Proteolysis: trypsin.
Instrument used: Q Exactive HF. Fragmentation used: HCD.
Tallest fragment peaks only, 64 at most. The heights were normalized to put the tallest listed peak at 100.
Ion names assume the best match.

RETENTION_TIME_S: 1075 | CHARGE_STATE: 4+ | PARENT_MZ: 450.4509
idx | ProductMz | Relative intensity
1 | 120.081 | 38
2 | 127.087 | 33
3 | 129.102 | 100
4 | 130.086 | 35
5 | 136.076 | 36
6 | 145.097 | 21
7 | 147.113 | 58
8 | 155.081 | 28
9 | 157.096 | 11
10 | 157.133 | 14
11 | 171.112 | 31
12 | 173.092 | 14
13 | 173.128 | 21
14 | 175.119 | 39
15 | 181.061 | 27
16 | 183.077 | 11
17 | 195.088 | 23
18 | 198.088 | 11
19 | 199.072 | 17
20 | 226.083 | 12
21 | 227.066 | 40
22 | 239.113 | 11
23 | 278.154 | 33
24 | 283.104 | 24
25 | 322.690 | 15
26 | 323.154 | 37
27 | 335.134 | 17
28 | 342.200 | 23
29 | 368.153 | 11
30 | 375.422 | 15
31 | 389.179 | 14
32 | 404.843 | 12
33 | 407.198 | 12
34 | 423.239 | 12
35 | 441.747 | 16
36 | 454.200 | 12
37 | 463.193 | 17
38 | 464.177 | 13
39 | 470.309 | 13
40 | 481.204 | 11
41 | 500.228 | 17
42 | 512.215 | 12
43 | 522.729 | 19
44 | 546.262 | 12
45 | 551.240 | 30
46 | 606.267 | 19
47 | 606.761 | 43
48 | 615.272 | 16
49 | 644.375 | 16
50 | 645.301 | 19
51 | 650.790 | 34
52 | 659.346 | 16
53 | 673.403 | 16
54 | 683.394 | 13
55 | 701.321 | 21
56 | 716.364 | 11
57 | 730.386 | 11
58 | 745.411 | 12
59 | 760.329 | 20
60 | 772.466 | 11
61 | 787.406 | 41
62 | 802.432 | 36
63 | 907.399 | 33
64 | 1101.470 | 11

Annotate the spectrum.
120.081: imm F, 127.087: internal GP-CO, 129.102: y1-H2O, 130.086: y1-NH3, 145.097: internal TA-CO, 147.113: y1, 155.081: internal GP, 173.092: internal TA, 195.088: internal GH, 226.083: b2-H2O, 227.066: b2-NH3, 239.113: internal TH, 278.154: y2, 283.104: b3-H2O, 323.154: y5++, 368.153: internal THE, 375.422: y13++++, 389.179: y3-H2O, 407.198: y3, 454.200: y7++, 481.204: b5-H2O, 500.228: y13+++, 522.729: y8++, 551.240: y9++, 606.267: y10-H2O++, 606.761: y10-NH3++, 615.272: y10++, 645.301: y5, 650.790: y11++, 701.321: y12++, 760.329: y6, 907.399: y7, 1101.470: y9

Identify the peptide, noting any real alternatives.
QDGPTAQGHFDTHEMK
Certainty: 99%